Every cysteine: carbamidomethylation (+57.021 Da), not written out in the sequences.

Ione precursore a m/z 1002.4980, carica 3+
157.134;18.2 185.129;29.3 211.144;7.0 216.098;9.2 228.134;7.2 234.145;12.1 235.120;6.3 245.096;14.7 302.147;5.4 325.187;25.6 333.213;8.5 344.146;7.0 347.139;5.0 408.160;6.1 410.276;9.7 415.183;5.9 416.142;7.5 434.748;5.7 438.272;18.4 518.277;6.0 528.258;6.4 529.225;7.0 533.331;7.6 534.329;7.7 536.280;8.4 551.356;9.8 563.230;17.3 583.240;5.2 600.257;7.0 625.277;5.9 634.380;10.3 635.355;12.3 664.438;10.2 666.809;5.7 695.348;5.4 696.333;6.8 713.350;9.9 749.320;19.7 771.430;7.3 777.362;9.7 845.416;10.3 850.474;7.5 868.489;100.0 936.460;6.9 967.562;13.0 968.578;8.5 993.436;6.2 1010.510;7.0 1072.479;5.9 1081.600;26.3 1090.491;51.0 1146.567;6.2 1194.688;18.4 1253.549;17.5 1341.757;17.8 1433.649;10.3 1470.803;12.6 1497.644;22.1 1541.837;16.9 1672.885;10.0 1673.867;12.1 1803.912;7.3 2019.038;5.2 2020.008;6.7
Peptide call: LLPLNIPGFINTTNPM[+15.9949]YPSETIGDEDK 90%
Mods: oxidation on M16 | Calculated monoisotopic mass: 3004.4740 Da | Precursor error: -0.6 ppm | Cleavages seen: 8 of 26 | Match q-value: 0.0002 | Species: Bdellovibrio bacteriovorus | Precursor neutral mass: 3004.472 Da | Residues the ladder does not order: L1-N5, P7-N14, P15-M16, S19-E20, T21-I22, G23-K27
Fragment annotation:
157.134;18.2 [n/a] 185.129;29.3 [n/a] 211.144;7.0 [n/a] 216.098;9.2 [n/a] 228.134;7.2 [n/a] 234.145;12.1 [n/a] 235.120;6.3 [n/a] 245.096;14.7 [y_4-NH3^2] 302.147;5.4 [int. PGF] 325.187;25.6 [int. PLN] 333.213;8.5 [n/a] 344.146;7.0 [n/a] 347.139;5.0 [n/a] 408.160;6.1 [int. PM[+15.9949]Y] 410.276;9.7 [n/a] 415.183;5.9 [int. PSET] 416.142;7.5 [n/a] 434.748;5.7 [n/a] 438.272;18.4 [int. LPLN] 518.277;6.0 [n/a] 528.258;6.4 [n/a] 529.225;7.0 [n/a] 533.331;7.6 [n/a] 534.329;7.7 [b_5-NH3] 536.280;8.4 [n/a] 551.356;9.8 [b_5] 563.230;17.3 [y_5] 583.240;5.2 [n/a] 600.257;7.0 [n/a] 625.277;5.9 [n/a] 634.380;10.3 [n/a] 635.355;12.3 [n/a] 664.438;10.2 [b_6] 666.809;5.7 [n/a] 695.348;5.4 [n/a] 696.333;6.8 [n/a] 713.350;9.9 [n/a] 749.320;19.7 [y_13^2] 771.430;7.3 [n/a] 777.362;9.7 [y_7] 845.416;10.3 [n/a] 850.474;7.5 [n/a] 868.489;100.0 [n/a] 936.460;6.9 [n/a] 967.562;13.0 [n/a] 968.578;8.5 [n/a] 993.436;6.2 [y_9] 1010.510;7.0 [n/a] 1072.479;5.9 [y_10-H2O] 1081.600;26.3 [n/a] 1090.491;51.0 [y_10] 1146.567;6.2 [n/a] 1194.688;18.4 [n/a] 1253.549;17.5 [y_11] 1341.757;17.8 [n/a] 1433.649;10.3 [y_13-CH4SO] 1470.803;12.6 [n/a] 1497.644;22.1 [y_13] 1541.837;16.9 [n/a] 1672.885;10.0 [n/a] 1673.867;12.1 [n/a] 1803.912;7.3 [n/a] 2019.038;5.2 [n/a] 2020.008;6.7 [n/a]
Likely co-fragmented peptide: LAIDDNASSVSQMMAEFLNVPHTTVVSK [z=3] - 185.129: b_2 | 234.145: y_2 | 333.213: y_3 | 533.331: y_5 | 634.380: y_6 | 713.350: b_7 | 771.430: y_7 | 868.489: y_8 | 967.562: y_9 | 1081.600: y_10 | 1194.688: y_11 | 1341.757: y_12 | 1470.803: y_13 | 1541.837: y_14 | 1803.912: y_16

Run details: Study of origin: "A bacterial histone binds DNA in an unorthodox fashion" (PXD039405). Experimental condition: organism: Bdellovibrio bacteriovorus; material: cells; extract: whole cell extract; method: Q Exactive, HCD, 120 min gradient. The protease used was trypsin. Which fragmentation method? HCD.